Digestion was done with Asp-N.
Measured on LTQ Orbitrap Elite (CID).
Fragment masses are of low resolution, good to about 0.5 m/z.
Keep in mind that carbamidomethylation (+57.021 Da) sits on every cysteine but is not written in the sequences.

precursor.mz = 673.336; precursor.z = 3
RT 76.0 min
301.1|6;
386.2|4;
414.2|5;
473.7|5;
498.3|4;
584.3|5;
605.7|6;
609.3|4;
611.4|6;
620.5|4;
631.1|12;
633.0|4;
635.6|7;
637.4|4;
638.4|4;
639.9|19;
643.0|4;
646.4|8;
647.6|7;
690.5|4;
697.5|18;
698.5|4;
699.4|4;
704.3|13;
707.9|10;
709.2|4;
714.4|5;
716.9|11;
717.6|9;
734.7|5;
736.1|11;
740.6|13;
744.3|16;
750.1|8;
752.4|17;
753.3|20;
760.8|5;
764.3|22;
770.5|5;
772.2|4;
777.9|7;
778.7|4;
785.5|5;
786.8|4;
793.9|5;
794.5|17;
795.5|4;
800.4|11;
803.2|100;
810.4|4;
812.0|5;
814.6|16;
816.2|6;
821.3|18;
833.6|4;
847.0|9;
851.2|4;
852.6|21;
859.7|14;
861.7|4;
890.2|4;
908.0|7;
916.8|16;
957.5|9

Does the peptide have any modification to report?
None to report.

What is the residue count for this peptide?
Peptide length = 18 residues.

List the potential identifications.
DANITALPKPEPKMYENS
Confidence: 0.98

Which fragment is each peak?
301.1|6 b(3);
386.2|4 ?;
414.2|5 b(4);
473.7|5 ?;
498.3|4 ?;
584.3|5 ?;
605.7|6 ?;
609.3|4 ?;
611.4|6 ?;
620.5|4 ?;
631.1|12 ?;
633.0|4 ?;
635.6|7 ?;
637.4|4 ?;
638.4|4 ?;
639.9|19 ?;
643.0|4 ?;
646.4|8 ?;
647.6|7 ?;
690.5|4 ?;
697.5|18 ?;
698.5|4 ?;
699.4|4 ?;
704.3|13 ?;
707.9|10 y(12)-H2O++;
709.2|4 ?;
714.4|5 ?;
716.9|11 y(12)++;
717.6|9 ?;
734.7|5 ?;
736.1|11 ?;
740.6|13 ?;
744.3|16 ?;
750.1|8 ?;
752.4|17 y(13)++;
753.3|20 y(6)-H2O;
760.8|5 ?;
764.3|22 ?;
770.5|5 ?;
772.2|4 ?;
777.9|7 ?;
778.7|4 ?;
785.5|5 ?;
786.8|4 ?;
793.9|5 ?;
794.5|17 ?;
795.5|4 ?;
800.4|11 ?;
803.2|100 y(14)++;
810.4|4 ?;
812.0|5 ?;
814.6|16 ?;
816.2|6 ?;
821.3|18 ?;
833.6|4 ?;
847.0|9 ?;
851.2|4 ?;
852.6|21 ?;
859.7|14 y(15)++;
861.7|4 ?;
890.2|4 ?;
908.0|7 ?;
916.8|16 y(16)++;
957.5|9 ?

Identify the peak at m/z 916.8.
The peak at m/z 916.8 is y(16)++: the last 16 residues (NITALPKPEPKMYENS), charge 2+.